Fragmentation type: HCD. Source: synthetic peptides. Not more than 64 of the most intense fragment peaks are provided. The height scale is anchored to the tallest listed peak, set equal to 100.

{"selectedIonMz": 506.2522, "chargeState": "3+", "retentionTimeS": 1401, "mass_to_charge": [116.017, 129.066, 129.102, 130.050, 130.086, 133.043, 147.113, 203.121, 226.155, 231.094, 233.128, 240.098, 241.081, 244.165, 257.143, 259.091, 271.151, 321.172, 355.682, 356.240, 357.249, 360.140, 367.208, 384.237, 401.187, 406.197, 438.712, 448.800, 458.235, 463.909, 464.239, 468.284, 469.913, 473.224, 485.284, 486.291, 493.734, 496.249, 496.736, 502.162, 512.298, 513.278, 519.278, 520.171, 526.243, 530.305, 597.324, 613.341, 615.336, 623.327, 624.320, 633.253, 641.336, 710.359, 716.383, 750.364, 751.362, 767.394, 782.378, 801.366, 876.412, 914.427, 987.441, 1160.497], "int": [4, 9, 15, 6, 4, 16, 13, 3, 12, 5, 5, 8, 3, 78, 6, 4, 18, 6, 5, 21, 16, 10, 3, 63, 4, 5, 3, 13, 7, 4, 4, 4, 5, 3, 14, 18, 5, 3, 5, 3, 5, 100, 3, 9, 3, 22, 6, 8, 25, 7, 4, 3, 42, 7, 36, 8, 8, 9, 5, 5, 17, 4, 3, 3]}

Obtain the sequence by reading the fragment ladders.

Taking the precursor at m/z 506.2522 with its charge of 3+, we get a neutral mass of 1515.735 Da.

Take water plus a proton (19.018) as the start and read the y series from the C-terminus:
y1 147.113: +128.095 = K
y2 244.165: +97.052 = P
y3 357.249: +113.084 = L/I
y4 486.291: +129.042 = E
y5 615.336: +129.045 = E
y6 716.383: +101.047 = T
y7 876.412: +160.029 = C(+57.02)
Final y -> MH+: 640.33 = an unread stretch

The b series is read from the N-terminus and starts from a proton (1.007):
b2 271.151: +270.144 = a gap, perhaps N + R
b3 384.237: +113.086 = L/I
b4 513.278: +129.041 = E
b5 641.336: +128.058 = Q
b6 801.366: +160.030 = C(+57.02)
b(n) 1160.497: +359.131 = an unread stretch
Last b -> MH+ - H2O (whole peptide): 338.23 = an unread stretch

So far the sequence reads <270.144>LEQC(cam)TEELPK, with masses in place of the unread parts. Any L could be I.

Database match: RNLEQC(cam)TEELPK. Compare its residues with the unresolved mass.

- RN: calculated 270.144, observed 270.144
Calculated mass 1515.735 Da; observed 1515.735 Da.

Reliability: 99%
Fragment assignments:
y(1)	147.113
y(2)	244.165
y(3)	357.249
y(4)	486.291
y(5)	615.336
y(6)	716.383
y(7)	876.412
y(7)²⁺	438.712
b(2)	271.151
b(3)	384.237
b(4)	513.278
b(4)²⁺	257.143
b(5)	641.336
b(5)²⁺	321.172
b(6)	801.366
b(6)²⁺	401.187
b(9)	1160.497
y(1)-H2O	129.102
y(1)-NH3	130.086
y(2)-H2O	226.155
y(4)-H2O	468.284
y(5)-H2O	597.324
y(8)-NH3	987.441
y(8)-H2O²⁺	493.734
b(3)-NH3	367.208
b(4)-NH3	496.249
b(5)-H2O	623.327
a(3)	356.240
a(4)	485.284
a(5)	613.341
int(EE-H2O)	241.081
int(EE)	259.091
int(TEE)	360.140
int(TEEL)	473.224
int(C(cam)TEE)	520.171
imm C(cam)	133.043